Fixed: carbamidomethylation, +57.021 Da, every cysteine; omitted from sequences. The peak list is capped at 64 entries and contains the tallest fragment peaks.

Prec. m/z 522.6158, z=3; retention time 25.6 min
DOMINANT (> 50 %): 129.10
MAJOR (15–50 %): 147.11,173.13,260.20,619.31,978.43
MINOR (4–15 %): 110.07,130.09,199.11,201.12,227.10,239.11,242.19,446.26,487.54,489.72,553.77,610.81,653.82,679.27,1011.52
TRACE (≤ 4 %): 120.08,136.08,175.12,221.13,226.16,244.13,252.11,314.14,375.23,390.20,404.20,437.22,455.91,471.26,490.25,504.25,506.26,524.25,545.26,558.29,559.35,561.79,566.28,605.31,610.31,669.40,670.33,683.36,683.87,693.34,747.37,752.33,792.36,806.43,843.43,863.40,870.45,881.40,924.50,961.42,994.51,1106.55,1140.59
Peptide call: SLKPESGGNHIADLK
Est. probability: 99%
Other candidates: none found
Modified residues: none | Formula: C67H112N20O23 | Calculated monoisotopic mass: 1564.8209 Da | Bonds covered: 11 of 14 | Organism: Homo sapiens | Measured neutral mass: 1564.826 Da | Residues whose order the peaks leave open: S1-L2, G7-N9
Annotated peaks: 110.07 = Imm-H, 129.10 = y1-H2O, 130.09 = y1-NH3, 147.11 = y1, 173.13 = a2, 199.11 = internal PE-CO, 201.12 = b2, 226.16 = internal KP, 227.10 = internal PE, 242.19 = y2-H2O, 252.11 = internal NH, 260.20 = y2, 314.14 = internal PES, 375.23 = y3, 437.22 = internal HIAD, 446.26 = y4, 455.91 = y13+++, 504.25 = b10++, 506.26 = y10++, 559.35 = y5, 610.31 = y12-H2O++, 610.81 = y12-NH3++, 619.31 = y12++, 653.82 = b13++, 683.36 = y13++, 870.45 = b9, 924.50 = y9, 994.51 = y10-NH3, 1011.52 = y10, 1140.59 = y11

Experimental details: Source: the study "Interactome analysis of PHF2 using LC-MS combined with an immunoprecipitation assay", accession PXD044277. Species: Homo sapiens. HepG2 cells transfected with Flag/SBP-PHF2; anti-Flag or streptavidin affinity pull-down; SDS-PAGE, in-gel reduction, alkylation and trypsin digestion; nanoLC (Easy nLC-1000) Q Exactive, data-dependent top-20 MS/MS, 70 min gradient. The sample: strain: HepG2; material: cells; genotype: overexpression of Flag/SBP-tagged PHF2; extract: anti-Flag affinity pull-down; treatment: bait: Flag/SBP-PHF2. The sample was digested using trypsin. For these measurements the instrument was Q Exactive and fragmentation was done by HCD.